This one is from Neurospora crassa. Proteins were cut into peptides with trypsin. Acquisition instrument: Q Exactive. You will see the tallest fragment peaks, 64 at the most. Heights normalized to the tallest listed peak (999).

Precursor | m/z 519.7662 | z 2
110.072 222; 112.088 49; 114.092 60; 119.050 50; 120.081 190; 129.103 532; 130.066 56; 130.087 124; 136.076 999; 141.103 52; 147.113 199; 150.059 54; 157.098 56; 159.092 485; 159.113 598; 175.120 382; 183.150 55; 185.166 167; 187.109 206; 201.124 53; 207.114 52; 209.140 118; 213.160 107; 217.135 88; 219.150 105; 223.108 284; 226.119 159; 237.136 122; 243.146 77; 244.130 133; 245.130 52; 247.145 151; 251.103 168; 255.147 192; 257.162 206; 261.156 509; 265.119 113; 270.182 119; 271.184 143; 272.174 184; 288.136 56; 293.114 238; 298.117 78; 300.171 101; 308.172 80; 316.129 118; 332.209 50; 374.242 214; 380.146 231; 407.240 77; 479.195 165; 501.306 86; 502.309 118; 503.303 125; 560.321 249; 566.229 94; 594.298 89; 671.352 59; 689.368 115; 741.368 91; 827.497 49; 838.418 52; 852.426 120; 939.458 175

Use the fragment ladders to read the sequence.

The neutral mass calculated from the precursor m/z 519.7662 and charge 2+ is 1037.518 Da.

y ions read from the C-terminal end; the starting point is water plus a proton (19.018):
y1 147.113: +128.095 = K
y2 261.156: +114.043 = N
y3 374.242: +113.086 = L/I
y4 560.321: +186.079 = W
y5 689.368: +129.047 = E
y6 852.426: +163.058 = Y
y7 939.458: +87.032 = S
From the last y ion to the intact peptide (MH+): 99.07 = V

The spectrum is assigned to VSYEWLNK, calculated mass 1037.518 Da. The ladders do not distinguish L from I.

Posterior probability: 0.99
Ion assignments: 136.076: Imm-Y, 159.113: a2, 129.103: y1-18, 261.156: y2, 159.092: Imm-W, 560.321: y4, 380.146: int. SYE, 374.242: y3, 187.109: b2, 147.113: y1, 939.458: y7, 479.195: int. YEW, 244.130: y2-17, 130.087: y1-17, 852.426: y6, 689.368: y5, 566.229: int. SYEW, 243.146: y2-18, 671.352: y5-18